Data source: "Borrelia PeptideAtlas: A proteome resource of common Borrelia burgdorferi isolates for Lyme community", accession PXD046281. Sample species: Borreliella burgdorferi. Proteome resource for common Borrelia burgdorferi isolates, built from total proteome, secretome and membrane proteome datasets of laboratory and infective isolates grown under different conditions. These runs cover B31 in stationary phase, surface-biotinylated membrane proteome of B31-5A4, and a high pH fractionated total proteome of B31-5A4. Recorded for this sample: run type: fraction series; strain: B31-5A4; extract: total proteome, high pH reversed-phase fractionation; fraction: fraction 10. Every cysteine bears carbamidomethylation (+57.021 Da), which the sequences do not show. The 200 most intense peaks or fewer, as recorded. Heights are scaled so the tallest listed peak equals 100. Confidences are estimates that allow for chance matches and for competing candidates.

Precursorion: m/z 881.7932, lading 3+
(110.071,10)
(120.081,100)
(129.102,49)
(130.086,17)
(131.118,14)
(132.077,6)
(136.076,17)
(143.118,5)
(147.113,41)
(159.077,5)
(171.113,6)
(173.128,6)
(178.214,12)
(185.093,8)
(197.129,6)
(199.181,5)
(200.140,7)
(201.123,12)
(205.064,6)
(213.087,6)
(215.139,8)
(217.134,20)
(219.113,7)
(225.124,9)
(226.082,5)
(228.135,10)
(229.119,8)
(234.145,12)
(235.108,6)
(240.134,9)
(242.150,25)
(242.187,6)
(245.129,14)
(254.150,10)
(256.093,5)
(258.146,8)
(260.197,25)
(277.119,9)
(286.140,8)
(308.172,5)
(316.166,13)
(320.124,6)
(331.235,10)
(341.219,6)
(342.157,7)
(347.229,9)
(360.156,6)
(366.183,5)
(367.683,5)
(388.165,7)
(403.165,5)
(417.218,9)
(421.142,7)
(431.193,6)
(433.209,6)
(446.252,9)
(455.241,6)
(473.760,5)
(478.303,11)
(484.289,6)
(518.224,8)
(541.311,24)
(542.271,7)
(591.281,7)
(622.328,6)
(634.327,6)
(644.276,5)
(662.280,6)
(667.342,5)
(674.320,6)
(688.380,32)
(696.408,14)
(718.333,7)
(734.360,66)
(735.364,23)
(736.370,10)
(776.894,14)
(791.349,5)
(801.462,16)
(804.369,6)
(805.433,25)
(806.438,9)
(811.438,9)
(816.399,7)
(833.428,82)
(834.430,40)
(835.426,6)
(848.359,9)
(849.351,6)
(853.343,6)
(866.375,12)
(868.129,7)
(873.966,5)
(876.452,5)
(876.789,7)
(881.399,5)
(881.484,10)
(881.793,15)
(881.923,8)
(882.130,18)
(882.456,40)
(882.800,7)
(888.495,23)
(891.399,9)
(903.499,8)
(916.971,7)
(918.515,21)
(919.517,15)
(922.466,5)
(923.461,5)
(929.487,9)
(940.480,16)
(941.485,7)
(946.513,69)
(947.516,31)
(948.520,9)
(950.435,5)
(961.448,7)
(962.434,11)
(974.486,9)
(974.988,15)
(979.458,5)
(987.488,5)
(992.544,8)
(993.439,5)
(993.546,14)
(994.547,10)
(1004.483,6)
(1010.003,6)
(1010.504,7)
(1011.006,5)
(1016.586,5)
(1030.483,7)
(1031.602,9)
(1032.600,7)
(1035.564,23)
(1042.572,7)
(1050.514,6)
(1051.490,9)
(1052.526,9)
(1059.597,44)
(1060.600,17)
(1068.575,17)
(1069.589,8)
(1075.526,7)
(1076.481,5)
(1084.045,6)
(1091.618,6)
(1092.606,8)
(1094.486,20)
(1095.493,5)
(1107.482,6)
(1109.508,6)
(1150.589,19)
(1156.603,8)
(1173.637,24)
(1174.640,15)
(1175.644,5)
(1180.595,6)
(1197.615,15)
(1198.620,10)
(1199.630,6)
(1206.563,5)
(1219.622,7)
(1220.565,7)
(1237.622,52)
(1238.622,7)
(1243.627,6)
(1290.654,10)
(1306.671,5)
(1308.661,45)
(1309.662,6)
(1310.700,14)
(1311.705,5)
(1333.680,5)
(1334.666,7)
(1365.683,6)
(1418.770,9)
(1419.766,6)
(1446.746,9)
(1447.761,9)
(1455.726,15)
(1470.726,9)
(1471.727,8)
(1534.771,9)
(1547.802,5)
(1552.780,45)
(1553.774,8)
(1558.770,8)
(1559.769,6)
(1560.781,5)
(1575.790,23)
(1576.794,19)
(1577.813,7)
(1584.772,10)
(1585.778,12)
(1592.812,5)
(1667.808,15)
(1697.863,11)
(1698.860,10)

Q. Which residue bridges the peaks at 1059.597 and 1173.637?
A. The spacing comes out at 114.040. That corresponds to asparagine (N), residue mass 114.043.

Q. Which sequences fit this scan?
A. [Acetyl]-RFVSSN[Deamidated]VILNCLEKEDAFFALK
How sure: high
Not ruled out: none found

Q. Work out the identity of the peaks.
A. 120.081 [imm(F)], 833.428 [b7+], 946.513 [b8+], 734.360 [b6+], 129.102 [y1-H2O+], 1059.597 [b9+], 147.113 [y1+], 834.430 [b7+ isotope], 882.456 [precursor+++ 2nd isotope], 947.516 [b8+ isotope], 260.197 [y2+], 805.433 [a7+], 1173.637 [b10+], 735.364 [b6+ isotope], 1575.790 [b13+], 918.515 [a8+], 1576.794 [b13+ isotope], 882.130 [precursor+++ isotope], 1060.600 [b9+ isotope], 1068.575 [y9+], 130.086 [y1-NH3+], 940.480 [y8+], 974.988 [b16++ isotope], 881.793 [precursor+++], 919.517 [a8+ isotope], 1197.615 [y10+], 1174.640 [b10+ isotope], 696.408 [y6+], 1310.700 [y11+], 1585.778 [y13+ isotope], 478.303 [y4+], 1697.863 [y14+], 1198.620 [y10+ isotope], 228.135 [internal LN], 736.370 [b6+ 2nd isotope], 331.235 [y3+], 1698.860 [y14+ isotope], 1584.772 [y13+], 806.438 [a7+ isotope], 974.486 [b16++], 1446.746 [b12+], 1470.726 [y12+], 1031.602 [a9+], 811.438 [y7+], 240.134 [internal EK-H2O], 417.218 [b7++], 929.487 [b8-NH3+], 1447.761 [b12+ isotope], 948.520 [b8+ 2nd isotope], 1069.589 [y9+ isotope], 1471.727 [y12+ isotope], 1156.603 [b10-NH3+], 1558.770 [b13-NH3+], 258.146 [internal EK], 1577.813 [b13+ 2nd isotope], 1032.600 [a9+ isotope], 1334.666 [b11+ isotope], 1010.504 [b17++ isotope], 882.800 [precursor+++ 3rd isotope], 388.165 [internal LNC], 941.485 [y8+ isotope], 1042.572 [b9-NH3+], 219.113 [internal AF], 200.140 [internal LN-CO], 816.399 [b7-NH3+], 916.971 [b15++], 835.426 [b7+ 2nd isotope], 1180.595 [y10-NH3+], 242.187 [y2-H2O+], 341.219 [internal ILN], 1010.003 [b17++], 1559.769 [b13-NH3+ isotope], 1199.630 [y10+ 2nd isotope], 923.461 [y8-NH3+], 366.183 [internal AFF], 403.165 [internal CLE], 473.760 [b8++], 922.466 [y8-H2O+], 1333.680 [b11+], 1175.644 [b10+ 2nd isotope], 367.683 [b6++], 1311.705 [y11+ isotope], 1011.006 [b17++ 2nd isotope], 1547.802 [a13+], 667.342 [b11++], 1560.781 [b13-NH3+ 2nd isotope]